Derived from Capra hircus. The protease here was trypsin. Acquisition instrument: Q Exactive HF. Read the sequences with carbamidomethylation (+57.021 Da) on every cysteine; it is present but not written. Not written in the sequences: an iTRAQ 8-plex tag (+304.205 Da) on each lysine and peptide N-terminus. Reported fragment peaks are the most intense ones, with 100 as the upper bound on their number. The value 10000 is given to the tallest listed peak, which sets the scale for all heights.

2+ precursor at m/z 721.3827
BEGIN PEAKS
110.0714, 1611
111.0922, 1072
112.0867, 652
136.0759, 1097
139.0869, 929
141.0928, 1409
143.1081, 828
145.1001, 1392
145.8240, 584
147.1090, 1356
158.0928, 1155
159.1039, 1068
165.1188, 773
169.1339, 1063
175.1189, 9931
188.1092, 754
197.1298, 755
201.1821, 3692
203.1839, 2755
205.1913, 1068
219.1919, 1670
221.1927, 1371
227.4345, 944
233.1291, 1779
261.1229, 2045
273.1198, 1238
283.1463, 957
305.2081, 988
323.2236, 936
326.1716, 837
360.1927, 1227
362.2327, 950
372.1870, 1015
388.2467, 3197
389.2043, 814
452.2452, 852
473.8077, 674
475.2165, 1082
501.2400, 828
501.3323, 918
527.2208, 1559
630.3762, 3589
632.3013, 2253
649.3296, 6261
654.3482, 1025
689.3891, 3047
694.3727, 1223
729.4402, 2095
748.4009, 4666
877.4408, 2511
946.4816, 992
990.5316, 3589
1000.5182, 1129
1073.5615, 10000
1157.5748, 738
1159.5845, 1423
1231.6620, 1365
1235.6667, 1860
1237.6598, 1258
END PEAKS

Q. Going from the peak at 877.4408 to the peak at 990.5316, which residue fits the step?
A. The interval measures 113.0908 and matches leucine or isoleucine (L/I), residue mass 113.0841.

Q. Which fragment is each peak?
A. 112.09 R-17 immonium; 136.08 Y immonium; 158.09 y1-17; 175.12 y1; 273.12 y2-17; 326.17 int(EVP); 360.19 int(VPY); 372.19 y3-17; 452.25 b1; 475.22 int(PYVD); 501.33 b2-64; 630.38 b3-64; 632.30 y5-17; 649.33 y5; 689.39 precursor-64(2+); 694.37 b3; 729.44 b4-64; 748.40 y6; 877.44 y7; 990.53 y8

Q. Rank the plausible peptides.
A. M(ox)LEVPYVDR [near certain, 98%]

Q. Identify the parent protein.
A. Coagulation factor X (F10, A0A8C2RVP1), residues 438 to 446.

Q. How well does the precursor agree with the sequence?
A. The error is -5.6 ppm relative to the theoretical m/z of 721.3868.

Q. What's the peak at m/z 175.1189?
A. You are looking at y1 at m/z 175.1189, which corresponds to the last residue (R), charge 1+.

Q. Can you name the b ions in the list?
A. b1 and b3.